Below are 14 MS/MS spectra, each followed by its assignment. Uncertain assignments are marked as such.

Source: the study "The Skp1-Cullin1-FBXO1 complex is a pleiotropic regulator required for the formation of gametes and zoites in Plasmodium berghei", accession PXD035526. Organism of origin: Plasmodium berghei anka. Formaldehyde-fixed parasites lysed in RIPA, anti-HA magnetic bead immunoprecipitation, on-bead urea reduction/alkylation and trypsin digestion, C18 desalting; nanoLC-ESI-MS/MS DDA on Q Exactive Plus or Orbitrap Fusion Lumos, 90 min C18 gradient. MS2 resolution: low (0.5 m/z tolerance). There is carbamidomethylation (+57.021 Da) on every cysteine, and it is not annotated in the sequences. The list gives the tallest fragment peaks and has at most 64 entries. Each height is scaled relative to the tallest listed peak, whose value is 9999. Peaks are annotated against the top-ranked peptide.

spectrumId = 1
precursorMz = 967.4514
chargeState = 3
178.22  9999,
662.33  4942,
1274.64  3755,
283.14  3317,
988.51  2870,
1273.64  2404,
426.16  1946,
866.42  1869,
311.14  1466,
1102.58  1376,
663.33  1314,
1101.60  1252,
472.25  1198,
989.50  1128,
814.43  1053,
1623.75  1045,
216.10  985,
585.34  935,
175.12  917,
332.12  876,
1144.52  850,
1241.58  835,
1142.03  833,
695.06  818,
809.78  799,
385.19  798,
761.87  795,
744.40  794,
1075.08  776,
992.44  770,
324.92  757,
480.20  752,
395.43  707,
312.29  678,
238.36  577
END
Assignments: none
Ranked matches: unidentified

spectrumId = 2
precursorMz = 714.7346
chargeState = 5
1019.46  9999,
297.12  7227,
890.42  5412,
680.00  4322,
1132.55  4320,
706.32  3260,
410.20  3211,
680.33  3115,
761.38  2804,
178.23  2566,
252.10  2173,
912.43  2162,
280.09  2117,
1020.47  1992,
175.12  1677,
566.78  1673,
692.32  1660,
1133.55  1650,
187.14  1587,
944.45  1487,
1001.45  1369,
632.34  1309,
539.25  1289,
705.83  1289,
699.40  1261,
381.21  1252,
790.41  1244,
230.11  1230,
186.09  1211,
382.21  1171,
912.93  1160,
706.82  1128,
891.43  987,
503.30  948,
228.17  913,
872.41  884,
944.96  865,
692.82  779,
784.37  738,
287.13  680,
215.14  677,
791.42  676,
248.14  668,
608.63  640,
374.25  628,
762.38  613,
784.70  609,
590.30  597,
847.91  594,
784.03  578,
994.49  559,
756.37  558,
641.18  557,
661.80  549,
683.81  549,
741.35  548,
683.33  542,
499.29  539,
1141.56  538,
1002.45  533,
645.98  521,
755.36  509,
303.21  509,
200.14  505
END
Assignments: none
Ranked matches: unknown

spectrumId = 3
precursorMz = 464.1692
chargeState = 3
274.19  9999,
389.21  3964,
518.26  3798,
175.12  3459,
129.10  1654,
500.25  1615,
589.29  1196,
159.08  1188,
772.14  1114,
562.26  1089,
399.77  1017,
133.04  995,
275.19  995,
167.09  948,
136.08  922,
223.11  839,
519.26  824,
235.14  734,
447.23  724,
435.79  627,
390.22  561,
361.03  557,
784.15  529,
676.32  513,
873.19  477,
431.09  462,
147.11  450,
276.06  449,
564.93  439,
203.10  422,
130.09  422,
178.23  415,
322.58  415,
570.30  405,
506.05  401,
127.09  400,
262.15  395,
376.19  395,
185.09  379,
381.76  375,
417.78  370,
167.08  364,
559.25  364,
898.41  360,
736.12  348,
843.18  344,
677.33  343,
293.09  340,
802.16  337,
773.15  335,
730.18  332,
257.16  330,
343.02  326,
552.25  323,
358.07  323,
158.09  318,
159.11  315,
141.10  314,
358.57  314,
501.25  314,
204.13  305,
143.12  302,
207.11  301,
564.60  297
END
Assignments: none
Ranked matches: unassigned

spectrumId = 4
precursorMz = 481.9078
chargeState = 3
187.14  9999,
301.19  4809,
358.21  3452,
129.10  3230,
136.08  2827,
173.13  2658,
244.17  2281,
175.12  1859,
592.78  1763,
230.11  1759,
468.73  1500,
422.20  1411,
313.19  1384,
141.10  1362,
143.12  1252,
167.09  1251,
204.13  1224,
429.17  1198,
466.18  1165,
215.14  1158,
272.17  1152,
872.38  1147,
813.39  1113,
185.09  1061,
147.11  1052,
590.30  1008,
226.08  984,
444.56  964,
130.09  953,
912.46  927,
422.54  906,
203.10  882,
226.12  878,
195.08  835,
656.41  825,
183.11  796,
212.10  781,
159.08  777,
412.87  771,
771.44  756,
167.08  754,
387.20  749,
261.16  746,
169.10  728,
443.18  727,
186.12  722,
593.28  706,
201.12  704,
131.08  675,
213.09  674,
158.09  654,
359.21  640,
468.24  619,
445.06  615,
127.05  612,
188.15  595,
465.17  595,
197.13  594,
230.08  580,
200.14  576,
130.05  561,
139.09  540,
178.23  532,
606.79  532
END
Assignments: 129.10 y1-H2O | 147.11 y1 | 187.14 y3 2+ or b2 2+ | 301.19 y5 2+ | 422.20 b6 2+ or y7 2+ | 592.78 b9 2+
Ranked matches:
1. EY[Phospho]IDIQ[Deamidated]DILLK (60%)
2. EY[Phospho]IDIQDILLK via the M+1 peak (35%)
The extra dalton could be deamidation or an isotope peak.

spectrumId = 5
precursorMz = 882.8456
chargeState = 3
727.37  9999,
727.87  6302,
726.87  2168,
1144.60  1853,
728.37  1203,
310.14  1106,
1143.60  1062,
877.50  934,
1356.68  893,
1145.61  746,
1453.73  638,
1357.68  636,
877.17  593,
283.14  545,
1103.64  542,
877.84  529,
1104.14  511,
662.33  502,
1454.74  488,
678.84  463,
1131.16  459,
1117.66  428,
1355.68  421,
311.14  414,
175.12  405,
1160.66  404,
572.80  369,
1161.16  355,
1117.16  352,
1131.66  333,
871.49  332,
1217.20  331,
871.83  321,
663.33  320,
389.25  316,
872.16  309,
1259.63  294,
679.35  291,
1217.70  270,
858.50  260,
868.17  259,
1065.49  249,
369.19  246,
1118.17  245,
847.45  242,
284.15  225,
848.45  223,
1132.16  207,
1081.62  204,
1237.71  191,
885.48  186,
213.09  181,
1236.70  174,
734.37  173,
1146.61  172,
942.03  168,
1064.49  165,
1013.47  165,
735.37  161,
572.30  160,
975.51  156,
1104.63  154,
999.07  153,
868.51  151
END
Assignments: none
Ranked matches: no reliable match

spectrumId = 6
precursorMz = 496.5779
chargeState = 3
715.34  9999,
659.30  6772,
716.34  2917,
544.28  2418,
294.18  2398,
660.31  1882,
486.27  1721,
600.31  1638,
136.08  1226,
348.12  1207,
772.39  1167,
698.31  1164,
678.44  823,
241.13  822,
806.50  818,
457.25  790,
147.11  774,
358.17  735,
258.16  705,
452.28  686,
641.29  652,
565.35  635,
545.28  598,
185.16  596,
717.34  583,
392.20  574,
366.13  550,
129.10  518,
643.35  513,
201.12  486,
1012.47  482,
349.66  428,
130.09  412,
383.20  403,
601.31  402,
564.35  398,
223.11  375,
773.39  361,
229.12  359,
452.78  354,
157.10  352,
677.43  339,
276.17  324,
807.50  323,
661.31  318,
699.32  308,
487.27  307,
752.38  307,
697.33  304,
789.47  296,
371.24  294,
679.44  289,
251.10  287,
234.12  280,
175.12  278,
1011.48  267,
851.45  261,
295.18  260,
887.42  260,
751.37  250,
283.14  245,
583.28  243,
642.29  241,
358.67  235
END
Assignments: 129.10 y1-H2O | 136.08 immonium Y | 147.11 y1 | 358.17 y6 2+ | 392.20 b3-H2O | 452.28 b8-H3PO4 2+ | 698.31 y6-NH3 | 699.32 y6-NH3 isotope | 715.34 y6 | 716.34 y6 isotope | 789.47 b7-H3PO4 | 887.42 b7
Ranked matches:
1. ELS[Phospho]YSINNINLK (70%)
2. ELSY[Phospho]SINNINLK (20%)
These differ only in where the modification sits.

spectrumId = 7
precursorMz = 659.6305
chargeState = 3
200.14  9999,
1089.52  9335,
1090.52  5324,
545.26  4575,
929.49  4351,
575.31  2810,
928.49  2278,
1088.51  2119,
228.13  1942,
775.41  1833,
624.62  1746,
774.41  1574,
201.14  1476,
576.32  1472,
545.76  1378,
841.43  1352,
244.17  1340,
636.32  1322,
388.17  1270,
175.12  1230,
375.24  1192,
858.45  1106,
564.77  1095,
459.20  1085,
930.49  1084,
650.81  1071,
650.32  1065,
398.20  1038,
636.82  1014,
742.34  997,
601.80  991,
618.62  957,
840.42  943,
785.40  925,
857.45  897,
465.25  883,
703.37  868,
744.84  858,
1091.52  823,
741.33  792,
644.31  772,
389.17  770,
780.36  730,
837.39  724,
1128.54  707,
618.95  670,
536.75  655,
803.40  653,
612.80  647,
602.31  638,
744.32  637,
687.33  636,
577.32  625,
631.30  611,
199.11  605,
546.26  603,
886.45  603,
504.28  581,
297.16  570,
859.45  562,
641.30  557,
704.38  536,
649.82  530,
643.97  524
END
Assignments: none
Ranked matches: no peptide assigned

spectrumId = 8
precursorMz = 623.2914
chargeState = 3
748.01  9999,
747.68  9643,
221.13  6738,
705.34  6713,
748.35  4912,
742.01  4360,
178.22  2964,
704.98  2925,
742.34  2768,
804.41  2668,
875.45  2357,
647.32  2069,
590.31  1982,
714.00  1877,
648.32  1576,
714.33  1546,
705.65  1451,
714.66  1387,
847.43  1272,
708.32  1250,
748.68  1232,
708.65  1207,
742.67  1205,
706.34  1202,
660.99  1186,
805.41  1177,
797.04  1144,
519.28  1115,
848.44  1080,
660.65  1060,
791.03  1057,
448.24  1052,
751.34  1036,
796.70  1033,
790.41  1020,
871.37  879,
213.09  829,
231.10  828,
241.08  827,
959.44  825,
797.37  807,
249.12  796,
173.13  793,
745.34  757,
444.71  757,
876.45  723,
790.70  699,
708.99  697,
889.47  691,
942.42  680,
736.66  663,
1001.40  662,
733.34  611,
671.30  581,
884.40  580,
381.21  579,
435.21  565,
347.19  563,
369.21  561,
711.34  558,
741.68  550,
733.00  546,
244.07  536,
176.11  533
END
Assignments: 590.31 b9 2+ | 671.30 y6-H2O | 704.98 b11 2+ | 708.32 y12-H3PO4 2+ | 748.01 b12 2+ | 884.40 b7
Ranked matches:
1. LIQNY[Phospho]ATKS[Phospho]N[Deamidated]NSILK (30%)
2. LIQNY[Phospho]ATKSN[Deamidated]NS[Phospho]ILK (15%)
3. LIQNYAT[Phospho]KS[Phospho]NN[Deamidated]SILK (15%)
4. LIQNY[Phospho]AT[Phospho]KSN[Deamidated]NSILK (10%)
These differ only in where the modification sits.

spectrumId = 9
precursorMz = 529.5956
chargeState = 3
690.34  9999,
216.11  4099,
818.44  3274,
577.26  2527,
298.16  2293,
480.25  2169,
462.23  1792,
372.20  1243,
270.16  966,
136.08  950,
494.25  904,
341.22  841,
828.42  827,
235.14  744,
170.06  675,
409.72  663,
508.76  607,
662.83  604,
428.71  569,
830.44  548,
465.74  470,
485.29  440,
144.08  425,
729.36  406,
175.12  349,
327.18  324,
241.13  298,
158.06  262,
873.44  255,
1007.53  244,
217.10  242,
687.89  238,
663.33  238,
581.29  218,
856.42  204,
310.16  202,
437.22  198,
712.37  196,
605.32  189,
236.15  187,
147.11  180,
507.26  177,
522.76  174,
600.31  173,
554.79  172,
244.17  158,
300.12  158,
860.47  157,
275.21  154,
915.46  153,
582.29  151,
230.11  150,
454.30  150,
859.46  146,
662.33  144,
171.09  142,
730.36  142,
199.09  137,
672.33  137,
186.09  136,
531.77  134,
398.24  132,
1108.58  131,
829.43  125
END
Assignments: 216.11 y2-H3PO4 | 327.18 b6-H2O 2+ | 409.72 y7-H3PO4 2+ | 462.23 y4-H3PO4 | 577.26 y5-H3PO4 | 690.34 y6-H3PO4 | 818.44 y7-H3PO4
Ranked matches:
1. LESLIDKLN[Deamidated]M[Oxidation]VS[Phospho]K (95%)
Modifications: deamidation on N9, oxidation on M10 and phosphorylation on S12 | Molecular formula: C65H116N15O26PS | Calculated mass: 1585.7674 Da | Bond coverage: 0 of 12 | Order not shown by the fragments: L1-K13

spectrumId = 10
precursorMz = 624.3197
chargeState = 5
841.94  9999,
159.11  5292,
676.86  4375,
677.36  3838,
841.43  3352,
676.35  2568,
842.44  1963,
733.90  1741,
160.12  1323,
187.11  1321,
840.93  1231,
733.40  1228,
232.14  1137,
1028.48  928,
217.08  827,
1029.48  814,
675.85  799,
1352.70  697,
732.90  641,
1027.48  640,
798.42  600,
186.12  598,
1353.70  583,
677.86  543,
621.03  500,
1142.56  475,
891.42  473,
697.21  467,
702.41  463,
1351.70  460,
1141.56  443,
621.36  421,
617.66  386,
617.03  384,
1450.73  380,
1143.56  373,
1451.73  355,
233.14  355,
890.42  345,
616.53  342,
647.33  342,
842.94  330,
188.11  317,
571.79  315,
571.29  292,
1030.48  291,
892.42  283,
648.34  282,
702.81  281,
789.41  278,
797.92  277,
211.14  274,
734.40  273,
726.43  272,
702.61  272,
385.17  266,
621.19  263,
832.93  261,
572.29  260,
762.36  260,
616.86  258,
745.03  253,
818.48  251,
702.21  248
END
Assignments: none
Ranked matches: not identified

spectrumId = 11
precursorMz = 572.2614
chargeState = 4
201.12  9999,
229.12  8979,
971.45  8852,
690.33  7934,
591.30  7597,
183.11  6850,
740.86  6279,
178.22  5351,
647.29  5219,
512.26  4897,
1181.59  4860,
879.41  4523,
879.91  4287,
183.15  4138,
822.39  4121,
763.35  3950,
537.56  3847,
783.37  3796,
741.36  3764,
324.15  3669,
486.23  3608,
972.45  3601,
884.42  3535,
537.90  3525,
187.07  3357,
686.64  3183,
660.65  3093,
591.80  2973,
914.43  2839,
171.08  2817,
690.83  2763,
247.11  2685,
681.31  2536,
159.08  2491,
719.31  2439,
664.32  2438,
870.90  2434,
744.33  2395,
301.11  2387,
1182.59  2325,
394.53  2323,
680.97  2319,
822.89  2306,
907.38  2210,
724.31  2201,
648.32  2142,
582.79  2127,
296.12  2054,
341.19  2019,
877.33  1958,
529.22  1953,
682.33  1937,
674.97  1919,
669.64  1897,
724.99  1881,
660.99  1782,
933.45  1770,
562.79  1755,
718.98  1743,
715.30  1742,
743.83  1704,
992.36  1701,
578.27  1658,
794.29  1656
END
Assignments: none
Ranked matches: not identified

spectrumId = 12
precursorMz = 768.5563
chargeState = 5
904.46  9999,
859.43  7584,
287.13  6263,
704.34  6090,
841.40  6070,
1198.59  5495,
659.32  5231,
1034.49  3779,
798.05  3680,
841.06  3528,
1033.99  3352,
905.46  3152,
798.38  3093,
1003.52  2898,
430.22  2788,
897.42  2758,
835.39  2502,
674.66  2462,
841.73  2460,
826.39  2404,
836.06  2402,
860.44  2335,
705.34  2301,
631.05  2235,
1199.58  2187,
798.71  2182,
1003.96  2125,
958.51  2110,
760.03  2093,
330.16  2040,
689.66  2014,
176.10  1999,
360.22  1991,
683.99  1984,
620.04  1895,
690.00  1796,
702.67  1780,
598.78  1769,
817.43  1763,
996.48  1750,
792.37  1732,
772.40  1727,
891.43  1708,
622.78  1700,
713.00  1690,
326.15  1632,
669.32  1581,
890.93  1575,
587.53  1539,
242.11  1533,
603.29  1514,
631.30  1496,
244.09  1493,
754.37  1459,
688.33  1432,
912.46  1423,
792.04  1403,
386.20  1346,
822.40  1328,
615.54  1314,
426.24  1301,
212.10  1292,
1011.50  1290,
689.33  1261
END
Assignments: none
Ranked matches: no peptide assigned

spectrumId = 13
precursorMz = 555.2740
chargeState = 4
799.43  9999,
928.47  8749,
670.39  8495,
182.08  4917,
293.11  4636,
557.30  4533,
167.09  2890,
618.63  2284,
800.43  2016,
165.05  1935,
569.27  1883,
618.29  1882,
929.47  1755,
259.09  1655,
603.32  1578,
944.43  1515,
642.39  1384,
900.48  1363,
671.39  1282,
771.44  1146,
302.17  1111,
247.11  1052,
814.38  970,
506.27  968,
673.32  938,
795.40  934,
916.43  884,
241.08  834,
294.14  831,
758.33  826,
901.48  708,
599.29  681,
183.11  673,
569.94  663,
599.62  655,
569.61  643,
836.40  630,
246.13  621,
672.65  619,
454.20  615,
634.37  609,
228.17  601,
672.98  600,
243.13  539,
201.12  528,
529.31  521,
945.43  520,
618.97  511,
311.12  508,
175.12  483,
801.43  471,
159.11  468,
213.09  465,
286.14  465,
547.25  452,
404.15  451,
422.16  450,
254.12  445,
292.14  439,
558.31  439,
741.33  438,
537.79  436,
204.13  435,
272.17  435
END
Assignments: none
Ranked matches: not identified

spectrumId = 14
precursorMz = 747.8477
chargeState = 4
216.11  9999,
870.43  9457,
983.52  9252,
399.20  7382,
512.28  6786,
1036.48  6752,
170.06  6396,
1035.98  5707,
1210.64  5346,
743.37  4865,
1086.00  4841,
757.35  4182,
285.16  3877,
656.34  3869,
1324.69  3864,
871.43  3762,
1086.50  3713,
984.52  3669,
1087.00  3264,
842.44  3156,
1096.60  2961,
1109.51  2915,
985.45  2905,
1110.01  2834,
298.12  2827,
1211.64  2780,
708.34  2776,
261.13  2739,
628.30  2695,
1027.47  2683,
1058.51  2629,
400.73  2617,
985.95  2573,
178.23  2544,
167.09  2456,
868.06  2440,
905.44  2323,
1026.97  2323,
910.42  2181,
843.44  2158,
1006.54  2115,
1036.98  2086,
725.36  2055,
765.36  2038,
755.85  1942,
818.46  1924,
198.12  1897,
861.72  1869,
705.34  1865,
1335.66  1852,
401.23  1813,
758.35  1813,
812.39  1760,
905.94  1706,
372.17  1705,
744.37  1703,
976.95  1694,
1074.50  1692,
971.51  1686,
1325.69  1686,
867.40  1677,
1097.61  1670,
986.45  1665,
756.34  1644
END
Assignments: none
Ranked matches: no reliable match